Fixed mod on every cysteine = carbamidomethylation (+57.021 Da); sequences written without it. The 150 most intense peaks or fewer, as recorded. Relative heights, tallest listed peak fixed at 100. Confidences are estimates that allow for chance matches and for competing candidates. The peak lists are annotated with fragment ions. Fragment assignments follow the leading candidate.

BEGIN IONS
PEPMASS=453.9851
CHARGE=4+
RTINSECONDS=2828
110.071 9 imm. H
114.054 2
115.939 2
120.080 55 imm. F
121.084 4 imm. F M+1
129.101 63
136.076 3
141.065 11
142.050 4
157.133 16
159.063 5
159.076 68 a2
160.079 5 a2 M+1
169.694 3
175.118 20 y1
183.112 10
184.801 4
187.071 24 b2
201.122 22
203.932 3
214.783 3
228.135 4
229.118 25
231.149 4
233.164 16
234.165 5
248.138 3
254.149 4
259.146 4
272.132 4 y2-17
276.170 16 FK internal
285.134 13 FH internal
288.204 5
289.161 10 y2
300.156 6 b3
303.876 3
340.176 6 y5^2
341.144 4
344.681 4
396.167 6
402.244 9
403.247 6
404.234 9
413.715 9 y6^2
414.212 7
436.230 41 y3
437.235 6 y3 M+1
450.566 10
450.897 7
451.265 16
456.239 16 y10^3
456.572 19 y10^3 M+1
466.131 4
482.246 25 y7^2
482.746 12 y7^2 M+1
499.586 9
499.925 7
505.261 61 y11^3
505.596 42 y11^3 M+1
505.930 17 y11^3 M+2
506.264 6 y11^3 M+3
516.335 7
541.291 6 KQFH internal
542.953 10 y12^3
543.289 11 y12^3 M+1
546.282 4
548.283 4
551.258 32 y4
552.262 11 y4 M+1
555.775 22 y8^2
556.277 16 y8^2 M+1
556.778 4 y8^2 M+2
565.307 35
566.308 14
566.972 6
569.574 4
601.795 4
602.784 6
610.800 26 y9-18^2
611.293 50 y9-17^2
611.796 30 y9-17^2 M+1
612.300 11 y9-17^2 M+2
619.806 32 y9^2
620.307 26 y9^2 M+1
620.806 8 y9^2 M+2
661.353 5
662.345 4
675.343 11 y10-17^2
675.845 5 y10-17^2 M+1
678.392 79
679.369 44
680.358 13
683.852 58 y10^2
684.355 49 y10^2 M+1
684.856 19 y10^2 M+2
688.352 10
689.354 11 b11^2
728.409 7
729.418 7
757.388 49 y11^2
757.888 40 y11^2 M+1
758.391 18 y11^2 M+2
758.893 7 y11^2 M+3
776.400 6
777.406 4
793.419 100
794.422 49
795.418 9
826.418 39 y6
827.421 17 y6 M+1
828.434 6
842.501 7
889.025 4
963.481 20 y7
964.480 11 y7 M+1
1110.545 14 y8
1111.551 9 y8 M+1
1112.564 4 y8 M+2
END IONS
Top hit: DAIFKQFHFKDFNR
Posterior probability: 99%
Also possible: -
Molecular formula: C86H121N23O21 | Theoretical neutral mass: 1811.9107 Da | Matched intensity: 61% | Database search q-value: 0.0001 | From protein: Pterin-4-alpha-carbinolamine dehydratase (PCBD1, P61457) | Protein's organism: Homo sapiens
Apparently also in the isolation window: IDLNYLR, 2+, precursor 453.76. Ions: b2 229.12, y2 288.20, y3 451.27, y4 565.31, y5 678.39, y6 793.42

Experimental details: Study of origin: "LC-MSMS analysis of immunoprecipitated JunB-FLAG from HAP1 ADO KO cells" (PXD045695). Organism of origin: Homo sapiens. The study asks whether N-terminal cysteine proteins are acetylated by NatA or oxidised by the oxygen-sensing enzyme ADO. Here, FLAG-tagged JunB was immunoprecipitated from ADO knockout HAP1 cells treated with control siRNA or siRNA against NAA10 or NAA20, with two biological replicates each. The JunB N-terminal acetylation status was then determined by LC-MS/MS. Experimental condition: strain: HAP1; material: cells; genotype: ADO knockout, transfected with JUNB-FLAG plasmid; health: chronic myelogenous leukemia derived cell line; treatment: non-targeting control siRNA; dose: 25 nM siRNA; medium: IMDM; extract: JUNB-FLAG immunoprecipitation (Flag-Trap), Arg-C digest. Fragmentation was carried out by HCD, with Orbitrap Eclipse as the instrument.